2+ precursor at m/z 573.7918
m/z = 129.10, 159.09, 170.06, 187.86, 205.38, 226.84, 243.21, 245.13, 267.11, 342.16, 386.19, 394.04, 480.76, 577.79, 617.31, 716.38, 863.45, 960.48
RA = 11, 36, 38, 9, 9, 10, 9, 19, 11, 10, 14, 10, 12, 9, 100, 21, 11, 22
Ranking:
  WPFVPAC(pam)QK (moderate)
Measured neutral mass: 1145.569 Da
What each peak is: 617.31 [y5], 159.09 [immonium W], 960.48 [y8], 716.38 [y6], 245.13 [int. PF], 480.76 [y8(2+)], 129.10 [y1-H2O], 863.45 [y7]

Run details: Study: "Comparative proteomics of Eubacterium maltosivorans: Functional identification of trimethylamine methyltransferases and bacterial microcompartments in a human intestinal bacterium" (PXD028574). Sample source (organism): Eubacterium maltosivorans. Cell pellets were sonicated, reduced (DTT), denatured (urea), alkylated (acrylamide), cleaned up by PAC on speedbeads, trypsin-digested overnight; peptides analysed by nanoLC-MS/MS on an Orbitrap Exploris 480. Cleaved with trypsin. The spectra come from Orbitrap Exploris 480, and fragmentation was by HCD.